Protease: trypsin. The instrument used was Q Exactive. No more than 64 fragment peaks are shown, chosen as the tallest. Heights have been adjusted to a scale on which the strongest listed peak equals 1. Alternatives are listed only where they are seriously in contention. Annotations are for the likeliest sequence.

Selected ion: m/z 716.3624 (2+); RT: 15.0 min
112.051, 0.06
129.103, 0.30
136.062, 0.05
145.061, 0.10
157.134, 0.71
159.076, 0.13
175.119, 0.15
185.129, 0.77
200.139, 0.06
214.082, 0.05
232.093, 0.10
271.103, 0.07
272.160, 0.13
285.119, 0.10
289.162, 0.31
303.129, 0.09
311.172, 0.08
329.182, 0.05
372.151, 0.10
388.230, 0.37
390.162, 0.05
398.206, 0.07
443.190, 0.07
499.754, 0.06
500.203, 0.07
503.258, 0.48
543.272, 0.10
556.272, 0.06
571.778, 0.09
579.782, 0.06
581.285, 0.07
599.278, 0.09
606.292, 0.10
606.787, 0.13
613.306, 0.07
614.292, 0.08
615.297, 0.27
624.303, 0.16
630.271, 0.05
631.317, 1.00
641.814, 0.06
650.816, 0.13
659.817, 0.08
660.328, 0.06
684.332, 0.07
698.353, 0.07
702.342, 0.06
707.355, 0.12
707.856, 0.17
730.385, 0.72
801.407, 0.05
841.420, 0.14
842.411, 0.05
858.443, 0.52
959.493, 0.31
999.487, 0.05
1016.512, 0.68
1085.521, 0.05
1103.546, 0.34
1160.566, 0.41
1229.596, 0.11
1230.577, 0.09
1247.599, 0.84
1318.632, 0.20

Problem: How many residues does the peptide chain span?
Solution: The peptide has 14 residues.

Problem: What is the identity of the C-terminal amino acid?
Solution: R = arginine.

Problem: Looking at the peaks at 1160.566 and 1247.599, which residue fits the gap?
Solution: The match is serine (S): gap 87.033, residue mass 87.032.

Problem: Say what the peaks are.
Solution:
internal SG	145.061
a2	157.134
internal AS	159.076
y1	175.119
b2	185.129
internal SGS-H2O	214.082
internal SGS	232.093
b3	272.160
y2	289.162
internal ASGS	303.129
b4-H2O	311.172
b4	329.182
y3	388.230
b5-H2O	398.206
y9-H2O++	499.754
y4	503.258
y10-H2O++	543.272
b7-H2O	556.272
y11-H2O++	571.778
y5-H2O	613.306
y5-NH3	614.292
y12-H2O++	615.297
y12++	624.303
y5	631.317
y13-H2O++	650.816
y13++	659.817
y13++ iso1	660.328
b8-H2O	684.332
b8	702.342
p-H2O++	707.355
p-NH3++	707.856
y6	730.385
b9	801.407
y7-NH3	841.420
y7-NH3 iso1	842.411
y7	858.443
y8	959.493
y9-NH3	999.487
y9	1016.512
y10	1103.546
y11	1160.566
y12-H2O	1229.596
y12-NH3	1230.577
y12	1247.599
y13	1318.632

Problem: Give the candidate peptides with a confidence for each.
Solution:
#1 IASGSGTQVQDVNR (very high, 99%)

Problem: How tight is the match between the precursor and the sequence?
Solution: The calculated value is m/z 716.3630, and the resulting error is -0.8 ppm.

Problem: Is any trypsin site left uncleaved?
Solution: There are none.